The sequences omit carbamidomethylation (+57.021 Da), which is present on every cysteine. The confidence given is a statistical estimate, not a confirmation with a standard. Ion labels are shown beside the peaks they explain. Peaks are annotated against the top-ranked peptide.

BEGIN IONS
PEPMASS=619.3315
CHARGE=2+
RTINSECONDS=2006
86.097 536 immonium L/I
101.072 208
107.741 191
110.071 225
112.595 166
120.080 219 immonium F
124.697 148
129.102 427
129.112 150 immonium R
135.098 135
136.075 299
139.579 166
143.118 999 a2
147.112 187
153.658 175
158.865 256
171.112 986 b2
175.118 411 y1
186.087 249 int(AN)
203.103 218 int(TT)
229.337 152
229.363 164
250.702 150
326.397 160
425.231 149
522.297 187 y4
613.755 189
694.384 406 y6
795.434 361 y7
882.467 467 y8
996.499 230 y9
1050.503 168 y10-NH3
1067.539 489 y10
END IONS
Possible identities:
#1 AVANSTTASFIR (confidence 99%)
Modifications: none | Elemental formula: C53H88N16O18 | Calculated monoisotopic mass: 1236.6463 Da | Precursor mass error: +1.8 ppm | Cleavages seen: 7 of 11 | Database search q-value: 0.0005 | Species: Aspergillus brasiliensis | Residues whose order the peaks leave open: A1-V2, T7-A8, S9-I11

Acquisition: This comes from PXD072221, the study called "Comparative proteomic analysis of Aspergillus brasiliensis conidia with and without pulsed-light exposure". The sample was prepared from Aspergillus brasiliensis CBS 101740. Digest: trypsin. The experiment used Q Exactive HF as its mass spectrometer.